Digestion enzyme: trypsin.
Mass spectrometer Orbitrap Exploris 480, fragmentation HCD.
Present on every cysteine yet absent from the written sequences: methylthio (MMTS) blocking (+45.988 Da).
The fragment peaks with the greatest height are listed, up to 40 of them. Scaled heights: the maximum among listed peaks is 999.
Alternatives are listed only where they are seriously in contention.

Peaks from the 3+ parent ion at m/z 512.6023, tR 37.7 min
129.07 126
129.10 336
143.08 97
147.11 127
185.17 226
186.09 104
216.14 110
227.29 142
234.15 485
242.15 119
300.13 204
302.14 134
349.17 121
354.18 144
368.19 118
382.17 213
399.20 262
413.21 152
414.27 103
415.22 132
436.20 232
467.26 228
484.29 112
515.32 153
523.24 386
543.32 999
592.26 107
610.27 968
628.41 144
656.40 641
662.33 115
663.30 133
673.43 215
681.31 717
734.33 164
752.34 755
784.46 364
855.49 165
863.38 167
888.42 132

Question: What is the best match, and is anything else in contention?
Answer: KITAELQAASSSDSK
Confidence: 0.99
Lower-ranked matches: -

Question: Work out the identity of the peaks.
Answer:
543.32  b5
610.27  y6
752.34  y8
681.31  y7
656.40  b6
234.15  y2
523.24  y5
784.46  b7
129.10  y1-H2O
436.20  y4
863.38  y9-NH3
855.49  b8
734.33  y8-H2O
515.32  a5
628.41  a6
302.14  int. TAE
663.30  y7-H2O
415.22  int. ITAE
147.11  y1
349.17  y3
242.15  int. LQ
216.14  y2-H2O
592.26  y6-H2O
414.27  b4
143.08  int. AA